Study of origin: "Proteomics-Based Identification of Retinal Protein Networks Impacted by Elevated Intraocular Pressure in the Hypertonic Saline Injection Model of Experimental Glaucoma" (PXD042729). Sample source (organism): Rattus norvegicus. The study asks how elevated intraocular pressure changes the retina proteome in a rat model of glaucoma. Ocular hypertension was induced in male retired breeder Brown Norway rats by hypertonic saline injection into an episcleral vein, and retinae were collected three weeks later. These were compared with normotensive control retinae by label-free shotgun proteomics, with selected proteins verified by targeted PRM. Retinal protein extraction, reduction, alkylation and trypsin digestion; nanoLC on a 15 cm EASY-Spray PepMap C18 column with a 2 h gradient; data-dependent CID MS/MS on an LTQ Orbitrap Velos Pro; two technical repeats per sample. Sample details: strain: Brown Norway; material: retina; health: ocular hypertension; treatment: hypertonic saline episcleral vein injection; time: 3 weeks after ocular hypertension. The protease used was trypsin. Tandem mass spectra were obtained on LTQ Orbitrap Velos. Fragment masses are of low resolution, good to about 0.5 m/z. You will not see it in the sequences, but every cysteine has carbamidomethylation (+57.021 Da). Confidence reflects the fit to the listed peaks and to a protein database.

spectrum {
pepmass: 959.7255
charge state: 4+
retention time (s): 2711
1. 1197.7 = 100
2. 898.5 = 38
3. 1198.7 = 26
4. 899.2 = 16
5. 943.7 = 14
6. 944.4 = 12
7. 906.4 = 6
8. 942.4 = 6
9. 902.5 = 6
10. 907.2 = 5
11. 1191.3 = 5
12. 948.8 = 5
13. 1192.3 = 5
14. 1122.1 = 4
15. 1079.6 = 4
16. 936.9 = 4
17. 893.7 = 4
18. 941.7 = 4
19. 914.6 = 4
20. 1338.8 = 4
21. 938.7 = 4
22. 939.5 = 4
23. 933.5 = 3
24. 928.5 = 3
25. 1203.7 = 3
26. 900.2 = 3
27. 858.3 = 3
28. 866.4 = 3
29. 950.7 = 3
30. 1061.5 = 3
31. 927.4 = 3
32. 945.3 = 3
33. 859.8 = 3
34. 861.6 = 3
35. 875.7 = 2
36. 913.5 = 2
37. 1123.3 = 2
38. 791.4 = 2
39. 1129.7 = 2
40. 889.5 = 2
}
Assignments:
y16++	898.5
y25-H2O+++	944.4
y9	1061.5
y31+++	1197.7
b23++	1338.8
Possible sequences: {"M[Oxidation]VPEEEQELRAQLEQLTTKDHGPVFGPCSQLPR": 0.90}
Modified residues: oxidation on M1 | Calculated monoisotopic mass: 3834.8669 Da | Error: +1.6 ppm | Bond coverage: 4 of 32 | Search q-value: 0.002 | Protein: Retinaldehyde-binding protein 1 (Rlbp1, A6JC48) | Residues: 10-42 | Taxon: Rattus norvegicus